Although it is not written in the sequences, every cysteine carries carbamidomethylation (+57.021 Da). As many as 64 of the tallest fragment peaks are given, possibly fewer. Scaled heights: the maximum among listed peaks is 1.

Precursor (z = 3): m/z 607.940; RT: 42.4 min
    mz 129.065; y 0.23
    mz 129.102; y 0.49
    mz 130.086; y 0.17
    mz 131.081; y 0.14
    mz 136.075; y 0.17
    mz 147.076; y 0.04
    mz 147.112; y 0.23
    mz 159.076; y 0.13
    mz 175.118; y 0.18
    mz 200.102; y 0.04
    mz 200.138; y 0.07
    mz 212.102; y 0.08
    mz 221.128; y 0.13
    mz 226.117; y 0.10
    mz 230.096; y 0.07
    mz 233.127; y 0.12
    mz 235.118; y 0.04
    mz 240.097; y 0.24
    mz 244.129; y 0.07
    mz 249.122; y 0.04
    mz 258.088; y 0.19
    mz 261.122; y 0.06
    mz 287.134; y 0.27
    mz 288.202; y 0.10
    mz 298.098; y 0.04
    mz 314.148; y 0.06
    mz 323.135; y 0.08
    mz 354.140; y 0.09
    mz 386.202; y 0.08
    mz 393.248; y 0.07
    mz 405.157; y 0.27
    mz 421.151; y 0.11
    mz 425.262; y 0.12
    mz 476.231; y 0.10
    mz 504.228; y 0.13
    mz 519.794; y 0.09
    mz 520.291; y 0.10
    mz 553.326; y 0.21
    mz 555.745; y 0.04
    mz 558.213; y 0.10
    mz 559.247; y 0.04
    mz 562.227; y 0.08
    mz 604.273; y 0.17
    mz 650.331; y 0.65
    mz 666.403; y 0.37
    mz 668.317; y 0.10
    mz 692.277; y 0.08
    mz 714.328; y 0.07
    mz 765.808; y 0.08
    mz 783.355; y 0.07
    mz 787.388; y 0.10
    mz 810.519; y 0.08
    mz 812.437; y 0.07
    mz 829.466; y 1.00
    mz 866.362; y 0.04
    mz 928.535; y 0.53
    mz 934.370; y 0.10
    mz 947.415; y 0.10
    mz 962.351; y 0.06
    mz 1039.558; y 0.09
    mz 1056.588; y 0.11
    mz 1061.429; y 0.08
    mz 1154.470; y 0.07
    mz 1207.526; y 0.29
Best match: EQNDKPYCHPCFVK
Probability: 99%
Formula: C79H116N22O24S2; Calculated mass: 1820.7974 Da; Matched intensity: 38%; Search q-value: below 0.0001; From protein: PXN (MEDL_15330, A0A8S3R120); Species: Mytilus edulis
Assignments:
- y1-H2O, 129.10
- y1-NH3, 130.09
- Y immonium, 136.08
- y1, 147.11
- b2-H2O, 240.10
- b3-H2O, 354.14
- y3, 393.25
- int. PCF, 405.16
- int. PYC, 421.15
- int. PCFV, 504.23
- y8(2+), 555.75
- int. PYCH, 558.21
- y9(2+), 604.27
- y5, 650.33
- y10(2+), 668.32
- y6, 787.39
- y7, 947.42
- b9-H2O, 1154.47
- y9, 1207.53

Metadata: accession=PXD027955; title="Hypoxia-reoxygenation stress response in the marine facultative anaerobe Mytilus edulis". Species: Mytilus edulis. Sample details: material: digestive gland mitochondria; extract: phosphoprotein enrichment; treatment: hypoxia-reoxygenation (10 min anoxia, 15 min reoxygenation). The digesting enzyme was trypsin. Instrument = Q Exactive.